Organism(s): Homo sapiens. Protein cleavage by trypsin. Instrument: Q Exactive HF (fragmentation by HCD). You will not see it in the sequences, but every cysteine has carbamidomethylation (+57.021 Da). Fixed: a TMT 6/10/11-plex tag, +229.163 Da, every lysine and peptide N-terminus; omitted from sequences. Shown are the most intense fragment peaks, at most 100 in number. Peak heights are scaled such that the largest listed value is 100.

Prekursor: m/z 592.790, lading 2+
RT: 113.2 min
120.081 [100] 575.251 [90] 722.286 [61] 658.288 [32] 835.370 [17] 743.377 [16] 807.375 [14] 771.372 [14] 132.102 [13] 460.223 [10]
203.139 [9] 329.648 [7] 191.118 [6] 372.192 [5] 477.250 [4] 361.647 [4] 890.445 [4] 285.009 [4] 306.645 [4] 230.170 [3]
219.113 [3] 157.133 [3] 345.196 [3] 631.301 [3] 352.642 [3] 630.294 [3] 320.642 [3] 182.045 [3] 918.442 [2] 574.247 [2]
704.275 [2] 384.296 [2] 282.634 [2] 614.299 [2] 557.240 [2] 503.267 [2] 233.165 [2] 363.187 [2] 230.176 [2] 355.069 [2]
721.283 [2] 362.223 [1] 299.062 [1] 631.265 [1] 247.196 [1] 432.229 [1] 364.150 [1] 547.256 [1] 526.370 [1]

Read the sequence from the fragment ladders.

The precursor at m/z 592.790, charge 2+, has a neutral mass of 1183.565 Da.

For the b series, read from the N-terminus and start from a proton (1.007):
b1 345.196: +344.189 = D with the terminal +229.16
b2 460.223: +115.027 = D
b3 575.251: +115.028 = D
b4 722.286: +147.035 = M(+15.99)
b5 835.370: +113.084 = L/I
(MH+ - H2O) less the final b ion: 331.19 = an unresolved gap

These steps get as far as DDDM(+15.99)L<331.19>, leaving the gaps open. I and L are not distinguished.

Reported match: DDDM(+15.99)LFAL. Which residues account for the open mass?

FAL weighs 331.190, for the gap of 331.19.
Its calculated mass is 1183.563 Da, and the precursor gives 1183.565.

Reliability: 99%
Peak annotations: 120.081 imm. F | 132.102 y(1) | 191.118 internal FA-CO | 203.139 y(2) | 219.113 internal FA | 230.170 tag ion | 345.196 b(1) | 432.229 a(2) | 460.223 b(2) | 547.256 a(3) | 557.240 b(3)-H2O | 575.251 b(3) | 658.288 b(4)-CH4SO | 704.275 b(4)-H2O | 722.286 b(4) | 771.372 b(5)-CH4SO | 807.375 a(5) | 835.370 b(5) | 918.442 b(6)-CH4SO